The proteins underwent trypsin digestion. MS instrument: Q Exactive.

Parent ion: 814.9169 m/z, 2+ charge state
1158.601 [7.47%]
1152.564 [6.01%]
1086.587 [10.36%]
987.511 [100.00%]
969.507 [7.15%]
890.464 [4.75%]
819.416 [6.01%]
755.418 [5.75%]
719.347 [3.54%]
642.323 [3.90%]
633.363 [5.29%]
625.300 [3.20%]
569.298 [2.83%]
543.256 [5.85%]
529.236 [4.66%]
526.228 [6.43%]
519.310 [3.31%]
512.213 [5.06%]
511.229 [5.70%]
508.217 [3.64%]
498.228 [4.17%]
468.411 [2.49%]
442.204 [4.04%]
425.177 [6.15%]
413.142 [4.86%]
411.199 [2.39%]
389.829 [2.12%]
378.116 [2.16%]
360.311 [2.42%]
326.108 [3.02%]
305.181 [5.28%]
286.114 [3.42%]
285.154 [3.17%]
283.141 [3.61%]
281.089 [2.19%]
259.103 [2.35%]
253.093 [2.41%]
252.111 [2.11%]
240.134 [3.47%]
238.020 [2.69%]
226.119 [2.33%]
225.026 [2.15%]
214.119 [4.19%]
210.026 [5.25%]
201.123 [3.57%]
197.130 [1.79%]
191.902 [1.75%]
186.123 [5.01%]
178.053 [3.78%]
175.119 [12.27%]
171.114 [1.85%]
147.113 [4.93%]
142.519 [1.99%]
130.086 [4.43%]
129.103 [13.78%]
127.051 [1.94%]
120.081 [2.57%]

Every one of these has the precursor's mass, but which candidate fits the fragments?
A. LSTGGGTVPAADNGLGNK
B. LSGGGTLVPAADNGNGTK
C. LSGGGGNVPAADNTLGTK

C, that is, LSGGGGNVPAADNTLGTK. Count of matched b and y ions: 2 for A, 3 for B and 11 for C.

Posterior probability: 99%
Marked peaks: {"y1-H2O": 129.10, "y1-NH3": 130.09, "y1": 147.11, "internal-LG": 171.11, "internal-NV-CO": 186.12, "internal-VP": 197.13, "b2": 201.12, "internal-NV": 214.12, "b3-H2O": 240.13, "internal-SGGG": 259.10, "internal-GGGN": 286.11, "y3": 305.18, "b6-H2O": 411.20, "y5": 519.31, "b7-NH3": 526.23, "b7": 543.26, "b8-NH3": 625.30, "y6": 633.36, "b8": 642.32, "y8": 819.42, "y9": 890.46, "y10-H2O": 969.51, "y10": 987.51, "y11": 1086.59}